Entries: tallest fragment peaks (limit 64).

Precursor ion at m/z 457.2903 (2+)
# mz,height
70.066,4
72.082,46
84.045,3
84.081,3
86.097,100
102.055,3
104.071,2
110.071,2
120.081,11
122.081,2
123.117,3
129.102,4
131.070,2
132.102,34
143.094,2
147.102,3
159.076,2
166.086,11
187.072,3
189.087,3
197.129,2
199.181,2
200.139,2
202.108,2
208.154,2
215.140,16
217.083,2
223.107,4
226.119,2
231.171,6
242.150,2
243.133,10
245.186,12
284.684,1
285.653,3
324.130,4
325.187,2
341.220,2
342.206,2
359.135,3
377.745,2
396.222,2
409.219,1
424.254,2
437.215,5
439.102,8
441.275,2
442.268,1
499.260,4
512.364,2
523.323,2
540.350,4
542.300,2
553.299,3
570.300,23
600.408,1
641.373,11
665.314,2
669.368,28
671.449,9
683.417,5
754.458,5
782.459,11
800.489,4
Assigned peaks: 72.082 Imm-V, 84.045 Imm-E-H2O, 84.081 Imm-K-NH3, 86.097 Imm-L/I, 102.055 Imm-E, 132.102 y1, 200.139 internal AK, 215.140 a2, 231.171 y2, 242.150 internal LQ, 243.133 b2, 341.220 y3-H2O, 342.206 b6 2+, 424.254 b4-H2O, 442.268 b4, 600.408 y5, 671.449 y6, 683.417 b6, 800.489 y7
Call: LEAKLQVL - 99%
Modified residues: none
Chemical formula: C42H76N10O12
Error: +1.8 ppm
Matched intensity: 55%
Bonds covered: 6 of 7
Protein match: Cytohesin-interacting protein (CYTIP, O60759)
Measured neutral mass: 912.566 Da
Order not shown by the fragments: L5-Q6

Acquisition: organism=Homo sapiens. The sample: strain: HMy2.C1R transfected with HLA-B*40:02; material: B lymphoblastoid cells; extract: HLA class I-bound peptides (W6/32 immunoaffinity, acid elution). The peptides were not produced by a protease digestion step. Tandem mass spectra were obtained on Q Exactive by means of HCD fragmentation.